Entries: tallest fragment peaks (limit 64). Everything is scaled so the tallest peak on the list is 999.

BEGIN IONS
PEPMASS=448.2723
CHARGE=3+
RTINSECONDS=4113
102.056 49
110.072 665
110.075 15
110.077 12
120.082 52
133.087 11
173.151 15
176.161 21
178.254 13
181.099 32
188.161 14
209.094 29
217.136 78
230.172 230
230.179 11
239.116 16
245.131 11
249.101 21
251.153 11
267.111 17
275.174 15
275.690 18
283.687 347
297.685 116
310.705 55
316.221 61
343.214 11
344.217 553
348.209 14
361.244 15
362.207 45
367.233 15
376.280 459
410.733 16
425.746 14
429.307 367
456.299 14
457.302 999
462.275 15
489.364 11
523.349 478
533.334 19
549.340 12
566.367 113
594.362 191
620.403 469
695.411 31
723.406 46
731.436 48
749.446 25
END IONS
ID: (+229.16)-NLHEPFK(+229.16) - 0.99
Matched intensity: 88%
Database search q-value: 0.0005
Measured neutral mass: 1341.795 Da
Residues whose order the peaks leave open: none
Peak annotations: 102.056 imm E, 110.072 imm H, 120.082 imm F, 217.136 int PF-CO, 230.172 tag ion, 239.116 int HE-CO, 245.131 int PF, 249.101 int HE-H2O, 251.153 int LH, 267.111 int HE, 297.685 b3 2+, 310.705 y3 2+, 316.221 a1, 344.217 b1, 362.207 b4 2+, 376.280 y1, 410.733 b5 2+, 429.307 a2, 457.302 b2, 523.349 y2, 566.367 a3, 594.362 b3, 620.403 y3, 695.411 a4, 723.406 b4, 731.436 y4-H2O, 749.446 y4

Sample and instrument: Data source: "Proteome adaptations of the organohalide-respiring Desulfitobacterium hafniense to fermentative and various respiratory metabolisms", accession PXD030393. The sample comes from Desulfitobacterium hafniense DCB-2. Sample conditions: strain: DCB-2; material: cells; extract: OFF-Gel peptide fraction; fraction: 09. Enzyme used for proteolysis: trypsin. The instrument in this experiment was Orbitrap Fusion Lumos; ions were fragmented by HCD.